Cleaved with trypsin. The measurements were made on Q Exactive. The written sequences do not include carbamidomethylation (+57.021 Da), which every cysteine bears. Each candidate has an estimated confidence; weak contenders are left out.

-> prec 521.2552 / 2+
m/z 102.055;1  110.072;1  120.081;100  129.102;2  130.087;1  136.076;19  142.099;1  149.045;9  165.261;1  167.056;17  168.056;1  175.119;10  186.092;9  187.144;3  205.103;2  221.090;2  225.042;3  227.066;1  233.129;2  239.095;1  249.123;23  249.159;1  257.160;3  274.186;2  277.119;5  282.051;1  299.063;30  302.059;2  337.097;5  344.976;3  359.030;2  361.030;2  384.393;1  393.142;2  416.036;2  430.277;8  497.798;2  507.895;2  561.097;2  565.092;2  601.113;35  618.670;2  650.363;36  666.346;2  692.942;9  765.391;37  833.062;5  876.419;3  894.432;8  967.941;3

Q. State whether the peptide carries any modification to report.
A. No modification to report.

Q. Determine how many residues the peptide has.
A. It contains 9 residues.

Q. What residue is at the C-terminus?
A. R, that is, arginine.

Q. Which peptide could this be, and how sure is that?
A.
1) FEDGYGVVR: very high

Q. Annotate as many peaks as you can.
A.
| m/z | ion |
|---|---|
| 175.119 | y1 |
| 274.186 | y2 |
| 430.277 | y4 |
| 650.363 | y6 |
| 765.391 | y7 |
| 894.432 | y8 |
| 277.119 | b2 |
| 257.160 | y2-NH3 |
| 876.419 | y8-H2O |
| 249.123 | a2 |
| 393.142 | internal DGYG |
| 102.055 | imm. E |
| 120.081 | imm. F |
| 136.076 | imm. Y |